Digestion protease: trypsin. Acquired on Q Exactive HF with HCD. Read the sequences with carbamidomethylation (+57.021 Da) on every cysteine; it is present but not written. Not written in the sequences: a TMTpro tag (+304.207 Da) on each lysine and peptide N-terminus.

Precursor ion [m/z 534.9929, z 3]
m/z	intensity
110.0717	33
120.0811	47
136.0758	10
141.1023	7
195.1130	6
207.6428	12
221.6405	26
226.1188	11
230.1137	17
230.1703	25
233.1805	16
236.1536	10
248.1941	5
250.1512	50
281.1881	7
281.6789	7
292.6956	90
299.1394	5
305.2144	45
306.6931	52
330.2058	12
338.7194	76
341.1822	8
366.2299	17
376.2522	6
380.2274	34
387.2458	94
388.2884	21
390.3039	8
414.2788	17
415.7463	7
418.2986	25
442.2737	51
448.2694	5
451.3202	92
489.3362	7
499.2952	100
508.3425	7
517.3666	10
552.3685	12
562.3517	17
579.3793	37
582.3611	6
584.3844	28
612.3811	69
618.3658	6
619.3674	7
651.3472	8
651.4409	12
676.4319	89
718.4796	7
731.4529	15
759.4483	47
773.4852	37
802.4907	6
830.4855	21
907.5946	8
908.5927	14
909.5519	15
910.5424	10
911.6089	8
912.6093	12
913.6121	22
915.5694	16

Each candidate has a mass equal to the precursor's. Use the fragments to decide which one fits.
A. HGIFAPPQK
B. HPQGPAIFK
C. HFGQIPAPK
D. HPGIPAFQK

A = HGIFAPPQK. Matched b and y fragment ions: 16 for A, 3 for B, 3 for C and 4 for D.

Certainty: 99%
Assigned peaks: 110.07 = immonium H, 120.08 = immonium F, 195.11 = internal PP, 221.64 = b1^2, 226.12 = internal PQ, 250.15 = b2^2, 281.68 = y2-NH3^2, 305.21 = intact tag, 306.69 = b3^2, 330.21 = y3-NH3^2, 338.72 = y3^2, 380.23 = b4^2, 387.25 = y4^2, 414.28 = a1, 415.75 = b5^2, 442.27 = b1, 451.32 = y1, 499.30 = b2, 562.35 = y2-NH3, 579.38 = y2, 584.38 = a3, 612.38 = b3, 676.43 = y3, 731.45 = a4, 759.45 = b4, 773.49 = y4, 802.49 = a5, 830.49 = b5